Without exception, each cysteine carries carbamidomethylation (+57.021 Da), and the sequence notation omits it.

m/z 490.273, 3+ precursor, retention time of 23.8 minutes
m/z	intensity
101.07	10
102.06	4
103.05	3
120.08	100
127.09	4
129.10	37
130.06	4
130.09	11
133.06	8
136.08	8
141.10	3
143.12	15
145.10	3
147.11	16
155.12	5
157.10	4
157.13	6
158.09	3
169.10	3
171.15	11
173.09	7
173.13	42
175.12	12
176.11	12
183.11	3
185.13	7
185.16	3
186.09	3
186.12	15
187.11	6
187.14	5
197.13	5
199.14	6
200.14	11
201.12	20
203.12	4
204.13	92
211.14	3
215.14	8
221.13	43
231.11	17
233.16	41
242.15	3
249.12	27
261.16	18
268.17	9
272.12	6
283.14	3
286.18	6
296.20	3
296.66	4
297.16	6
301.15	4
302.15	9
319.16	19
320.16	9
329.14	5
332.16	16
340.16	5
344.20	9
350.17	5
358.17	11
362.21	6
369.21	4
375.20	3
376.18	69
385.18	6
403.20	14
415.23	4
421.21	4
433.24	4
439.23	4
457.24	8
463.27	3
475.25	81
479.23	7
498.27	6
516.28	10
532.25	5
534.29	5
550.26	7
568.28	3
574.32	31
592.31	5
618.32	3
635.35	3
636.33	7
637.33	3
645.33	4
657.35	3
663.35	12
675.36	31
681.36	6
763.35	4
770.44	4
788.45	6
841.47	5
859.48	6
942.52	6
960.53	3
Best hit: IFTFTALTVVGDGK, 99%
Matched intensity: 79%
Cleavages seen: 11 of 13
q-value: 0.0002
Measured neutral mass: 1467.797 Da
Fragment ions:
m/z 120.08: imm F
m/z 129.10: y1-H2O
m/z 130.09: y1-NH3
m/z 145.10: internal TA-CO
m/z 147.11: y1
m/z 157.10: internal VG
m/z 157.13: internal AL-CO
m/z 171.15: internal VV-CO
m/z 173.09: internal TA
m/z 173.13: internal TV-CO
m/z 183.11: internal TV-H2O
m/z 185.13: internal AL
m/z 186.12: y2-H2O
m/z 187.11: y2-NH3
m/z 187.14: internal LT-CO
m/z 197.13: internal LT-H2O
m/z 199.14: internal VV
m/z 201.12: internal TV
m/z 204.13: y2
m/z 215.14: internal LT
m/z 221.13: internal FT-CO
m/z 231.11: internal FT-H2O
m/z 233.16: a2
m/z 249.12: internal FT
m/z 261.16: b2
m/z 268.17: internal TAL-H2O
m/z 272.12: internal VGD
m/z 286.18: internal TAL
m/z 301.15: y3-H2O
m/z 302.15: internal FTA-H2O
m/z 319.16: y3
m/z 320.16: internal FTA
m/z 329.14: internal VGDG
m/z 332.16: internal TFT-H2O
m/z 344.20: b3-H2O
m/z 350.17: internal TFT
m/z 358.17: y4-H2O
m/z 362.21: b3
m/z 376.18: y4
m/z 421.21: internal TFTA
m/z 433.24: internal FTAL
m/z 457.24: y5-H2O
m/z 475.25: y5
m/z 574.32: y6
m/z 592.31: b5-H2O
m/z 657.35: y7-H2O
m/z 663.35: b6-H2O
m/z 675.36: y7
m/z 681.36: b6
m/z 770.44: y8-H2O
m/z 788.45: y8
m/z 841.47: y9-H2O
m/z 942.52: y10-H2O
m/z 960.53: y10

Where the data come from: Protease: trypsin. Spectra were acquired by HCD fragmentation; the instrument was Q Exactive HF.